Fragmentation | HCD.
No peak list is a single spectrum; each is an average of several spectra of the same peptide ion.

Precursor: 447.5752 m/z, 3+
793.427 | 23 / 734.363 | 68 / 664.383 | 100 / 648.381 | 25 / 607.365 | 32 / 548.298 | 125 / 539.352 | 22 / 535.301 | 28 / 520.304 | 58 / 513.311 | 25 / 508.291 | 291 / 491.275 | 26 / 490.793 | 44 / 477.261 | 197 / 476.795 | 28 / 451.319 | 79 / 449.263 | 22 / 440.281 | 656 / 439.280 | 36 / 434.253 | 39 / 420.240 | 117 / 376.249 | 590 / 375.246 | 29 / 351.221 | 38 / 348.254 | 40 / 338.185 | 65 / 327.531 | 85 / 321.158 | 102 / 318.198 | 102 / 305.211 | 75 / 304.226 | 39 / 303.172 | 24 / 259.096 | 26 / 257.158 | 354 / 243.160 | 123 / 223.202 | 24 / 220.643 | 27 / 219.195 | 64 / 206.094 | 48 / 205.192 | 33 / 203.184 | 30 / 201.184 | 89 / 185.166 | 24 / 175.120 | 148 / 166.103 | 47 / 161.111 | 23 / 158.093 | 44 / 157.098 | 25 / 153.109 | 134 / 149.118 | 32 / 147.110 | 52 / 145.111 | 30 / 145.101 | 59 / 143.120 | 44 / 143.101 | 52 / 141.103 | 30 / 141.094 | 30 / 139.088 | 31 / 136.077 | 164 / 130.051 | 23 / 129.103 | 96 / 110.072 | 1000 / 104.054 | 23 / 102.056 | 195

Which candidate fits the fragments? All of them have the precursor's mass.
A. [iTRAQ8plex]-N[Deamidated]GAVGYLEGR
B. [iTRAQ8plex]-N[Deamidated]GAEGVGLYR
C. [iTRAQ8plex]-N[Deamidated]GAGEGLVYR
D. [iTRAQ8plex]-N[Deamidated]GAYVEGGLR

Answer B: [iTRAQ8plex]-N[Deamidated]GAEGVGLYR. Looking at matched b and y ions, we get 5 for A, 10 for B, 8 for C and 5 for D.

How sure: confident, 99%
Matched peaks:
mz,ion
175.120,y1
338.185,y2
508.291,y4
607.365,y5
664.383,y6
793.427,y7
420.240,b1
477.261,b2
548.298,b3
734.363,b5
158.093,y1-NH3
321.158,y2-NH3
434.253,y3-NH3
491.275,y4-NH3
449.263,a2
520.304,a3
102.056,imm(E)
136.077,imm(Y)
305.211,intact tag